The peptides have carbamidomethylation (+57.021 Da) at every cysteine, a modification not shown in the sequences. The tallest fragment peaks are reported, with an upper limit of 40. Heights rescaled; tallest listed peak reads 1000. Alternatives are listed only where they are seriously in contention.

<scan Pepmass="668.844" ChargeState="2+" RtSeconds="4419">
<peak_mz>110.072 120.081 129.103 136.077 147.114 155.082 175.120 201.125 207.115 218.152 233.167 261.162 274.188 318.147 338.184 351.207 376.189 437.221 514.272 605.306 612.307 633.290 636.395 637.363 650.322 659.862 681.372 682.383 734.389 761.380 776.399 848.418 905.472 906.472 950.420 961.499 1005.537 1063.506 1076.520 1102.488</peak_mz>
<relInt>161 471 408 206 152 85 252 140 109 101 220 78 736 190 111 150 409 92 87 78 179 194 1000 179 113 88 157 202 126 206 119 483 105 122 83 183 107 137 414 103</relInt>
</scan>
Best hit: LFN(deam)LSKEDDVR
Reliability: 99%
Modified residues: deamidation on N3
Formula: C58H93N15O21
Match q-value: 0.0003
Protein's organism: Homo sapiens
Order not shown by the fragments: E7-D9
Annotation:
- 120.081: imm. F
- 175.120: y1
- 201.125: internal-LS
- 233.167: a2
- 261.162: b2
- 274.188: y2
- 376.189: b3
- 612.307: y10++
- 633.290: y5
- 761.380: y6
- 848.418: y7
- 961.499: y8
- 1063.506: b9
- 1076.520: y9

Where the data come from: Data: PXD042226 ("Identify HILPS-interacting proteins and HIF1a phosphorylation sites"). Taxonomy: Homo sapiens. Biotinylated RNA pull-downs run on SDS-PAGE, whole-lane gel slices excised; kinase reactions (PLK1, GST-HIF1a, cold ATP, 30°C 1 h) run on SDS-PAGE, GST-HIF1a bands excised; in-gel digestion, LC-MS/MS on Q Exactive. The sample: material: RNA pull-down eluate; treatment: bait: biotinylated sense HILPS RNA. Peptides were generated by digestion with trypsin. The instrument in this experiment was Q Exactive; ions were fragmented by HCD.